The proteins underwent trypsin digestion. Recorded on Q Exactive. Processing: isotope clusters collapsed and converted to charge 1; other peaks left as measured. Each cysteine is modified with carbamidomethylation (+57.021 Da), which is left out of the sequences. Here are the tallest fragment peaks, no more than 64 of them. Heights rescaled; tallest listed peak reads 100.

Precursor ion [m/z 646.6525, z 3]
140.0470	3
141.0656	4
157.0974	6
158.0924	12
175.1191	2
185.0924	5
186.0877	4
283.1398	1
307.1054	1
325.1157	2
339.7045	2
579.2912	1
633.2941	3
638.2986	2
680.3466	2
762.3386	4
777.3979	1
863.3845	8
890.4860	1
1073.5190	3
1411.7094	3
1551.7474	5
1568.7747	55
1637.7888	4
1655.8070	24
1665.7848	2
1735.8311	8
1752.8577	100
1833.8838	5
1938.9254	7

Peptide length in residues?
Peptide length = 17 residues.

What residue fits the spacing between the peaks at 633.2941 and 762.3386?
Between the peaks lies a gap of 129.0445, matching glutamate (E), for which the residue mass is 129.0426.

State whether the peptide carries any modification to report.
No reportable modification.

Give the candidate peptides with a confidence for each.
NAPSPNRQPLTENNTER - very strong, 99%

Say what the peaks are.
175.1191: y1, 633.2941: y5, 762.3386: y6, 863.3845: y7, 1073.5190: y9, 1568.7747: y13, 1655.8070: y14, 1752.8577: y15, 186.0877: b2, 283.1398: b3, 1551.7474: y13-NH3, 1637.7888: y14-H2O, 1735.8311: y15-NH3, 158.0924: a2, 157.0974: internal PS-CO, 185.0924: internal PS, 680.3466: internal PSPNRQ

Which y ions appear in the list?
y1, y5, y6, y7, y9, y13, y14 and y15.

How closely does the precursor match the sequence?
The error is +0.3 ppm relative to the theoretical m/z of 646.6523.